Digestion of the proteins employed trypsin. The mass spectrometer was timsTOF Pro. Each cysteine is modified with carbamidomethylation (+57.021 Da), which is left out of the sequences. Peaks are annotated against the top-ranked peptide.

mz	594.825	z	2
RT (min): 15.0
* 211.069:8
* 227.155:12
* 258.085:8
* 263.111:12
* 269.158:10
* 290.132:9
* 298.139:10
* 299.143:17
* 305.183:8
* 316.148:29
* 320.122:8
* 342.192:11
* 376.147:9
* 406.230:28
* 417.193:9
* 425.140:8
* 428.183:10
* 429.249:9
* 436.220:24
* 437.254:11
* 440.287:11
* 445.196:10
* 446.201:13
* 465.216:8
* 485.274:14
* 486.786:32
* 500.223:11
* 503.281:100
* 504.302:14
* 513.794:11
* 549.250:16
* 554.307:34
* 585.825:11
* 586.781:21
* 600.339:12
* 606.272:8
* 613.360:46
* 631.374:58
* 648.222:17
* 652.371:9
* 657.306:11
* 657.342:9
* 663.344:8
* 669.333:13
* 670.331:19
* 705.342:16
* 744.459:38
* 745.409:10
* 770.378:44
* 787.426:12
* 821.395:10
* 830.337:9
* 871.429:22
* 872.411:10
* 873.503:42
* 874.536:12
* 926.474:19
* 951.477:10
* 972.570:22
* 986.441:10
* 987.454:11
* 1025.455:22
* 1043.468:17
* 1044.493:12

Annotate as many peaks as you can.
305.18 is y3 +TGK | 406.23 is y4 +T | 503.28 is y5 +P | 631.37 is y6 +K | 744.46 is y7 +I | 873.50 is y8 +E | 437.25 is y8 2+ | 972.57 is y9 +V | 486.79 is y9 2+ | 316.15 is b3 +DTV | 445.20 is b4 +E | 485.27 is y5-H2O | 613.36 is y6-H2O | 298.14 is b3-H2O | 585.83 is parent-H2O 2+ | 440.29 is internal IKPT

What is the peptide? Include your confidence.
DTVEIKPTTGK - very high, 99%
Looks chimeric with: FGDTTDHIER, 2+, precursor 595.77. Ions: 320.12 is b3 | 669.33 is y5 | 770.38 is y6 | 871.43 is y7 | 1043.47 is y9